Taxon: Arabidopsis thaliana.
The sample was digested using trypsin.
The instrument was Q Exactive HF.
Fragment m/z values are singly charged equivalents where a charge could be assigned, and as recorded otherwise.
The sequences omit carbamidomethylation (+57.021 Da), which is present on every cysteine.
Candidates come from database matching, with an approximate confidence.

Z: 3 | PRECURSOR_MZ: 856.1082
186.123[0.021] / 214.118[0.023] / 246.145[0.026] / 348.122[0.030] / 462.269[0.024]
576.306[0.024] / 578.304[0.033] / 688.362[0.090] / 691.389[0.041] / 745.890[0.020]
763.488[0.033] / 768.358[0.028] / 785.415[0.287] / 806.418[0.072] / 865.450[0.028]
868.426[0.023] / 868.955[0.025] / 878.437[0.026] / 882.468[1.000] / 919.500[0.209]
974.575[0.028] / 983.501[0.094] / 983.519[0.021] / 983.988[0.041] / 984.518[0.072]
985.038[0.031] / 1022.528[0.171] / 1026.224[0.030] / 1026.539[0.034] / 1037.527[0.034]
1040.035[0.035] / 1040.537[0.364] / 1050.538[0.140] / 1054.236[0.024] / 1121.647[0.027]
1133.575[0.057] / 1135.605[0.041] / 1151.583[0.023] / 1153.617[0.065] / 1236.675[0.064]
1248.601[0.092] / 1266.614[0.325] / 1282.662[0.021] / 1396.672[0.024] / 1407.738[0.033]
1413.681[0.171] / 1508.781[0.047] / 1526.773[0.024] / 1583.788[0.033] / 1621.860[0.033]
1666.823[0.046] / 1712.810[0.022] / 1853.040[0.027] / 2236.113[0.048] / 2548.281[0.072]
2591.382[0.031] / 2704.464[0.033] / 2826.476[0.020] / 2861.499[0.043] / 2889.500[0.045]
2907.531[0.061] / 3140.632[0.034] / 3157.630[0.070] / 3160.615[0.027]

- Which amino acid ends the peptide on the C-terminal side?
  R (arginine).

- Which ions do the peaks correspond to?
  882.47 = y8 | 1040.54 = y10 | 1266.61 = b11 | 785.42 = y7 | 919.50 = b8 | 1022.53 = y10-H2O | 1413.68 = b12 | 1050.54 = b9 | 1248.60 = b11-H2O | 688.36 = y6 | 806.42 = b7 | 1153.62 = y11 | 1133.58 = b10-H2O | 2236.11 = y20-H2O | 1666.82 = b15-H2O | 1135.61 = y11-H2O | 691.39 = b6 | 1583.79 = b14 | 578.30 = b5 | 348.12 = MTD internal | 865.45 = y8-NH3 | 1526.77 = b13 | 462.27 = y4 | 1151.58 = b10 | 214.12 = b2 | 983.52 = y9 | 186.12 = a2

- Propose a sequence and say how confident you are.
  NVVHQLDLMTDFLGTPPPESISR
Reliability: probable, 90%

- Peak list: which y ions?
  y4, y6, y7, y8, y9, y10 and y11.

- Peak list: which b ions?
  b2, b5, b6, b7, b8, b9, b10, b11, b12, b13 and b14.

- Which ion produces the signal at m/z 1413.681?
  That's b12 at m/z 1413.681, in other words the first 12 residues (NVVHQLDLMTDF), charge 1+.